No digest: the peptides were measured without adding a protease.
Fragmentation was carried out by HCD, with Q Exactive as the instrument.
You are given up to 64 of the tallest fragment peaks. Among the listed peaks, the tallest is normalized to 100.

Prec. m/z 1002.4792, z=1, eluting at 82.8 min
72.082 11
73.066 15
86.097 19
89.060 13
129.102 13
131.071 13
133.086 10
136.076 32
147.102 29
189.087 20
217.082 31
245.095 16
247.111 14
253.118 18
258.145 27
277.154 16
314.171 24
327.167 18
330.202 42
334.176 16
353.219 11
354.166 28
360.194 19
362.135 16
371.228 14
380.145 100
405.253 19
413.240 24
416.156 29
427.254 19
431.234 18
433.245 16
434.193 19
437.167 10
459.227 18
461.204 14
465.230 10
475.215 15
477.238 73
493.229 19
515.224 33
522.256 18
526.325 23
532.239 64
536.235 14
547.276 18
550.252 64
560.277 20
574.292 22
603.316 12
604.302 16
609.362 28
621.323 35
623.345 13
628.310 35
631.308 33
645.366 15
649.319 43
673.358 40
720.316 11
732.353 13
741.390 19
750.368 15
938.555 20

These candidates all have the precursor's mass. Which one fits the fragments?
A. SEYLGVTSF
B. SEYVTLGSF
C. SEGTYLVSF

The peptide is SEYLGVTSF (A). Matches among the b and y ions: 9 for A, 5 for B and 3 for C.

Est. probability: 99%
Peak annotations: 380.145 b3, 550.252 b5, 532.239 b5-H2O, 649.319 b6, 621.323 a6, 631.308 b6-H2O, 136.076 Imm-Y, 217.082 b2, 354.166 y3, 258.145 int GVT, 189.087 a2, 493.229 b4, 86.097 Imm-L/I, 522.256 a5, 253.118 y2, 433.245 int YLGV, 334.176 int YLG, 750.368 b7, 475.215 b4-H2O, 371.228 int LGVT, 732.353 b7-H2O, 623.345 y6, 72.082 Imm-V
Apparently also in the isolation window: LEALVM[+15.9949]PTL (1+), giving 314.171 b3, 330.202 y3, 427.254 b4, 477.238 y4, 526.325 b5, 673.358 b6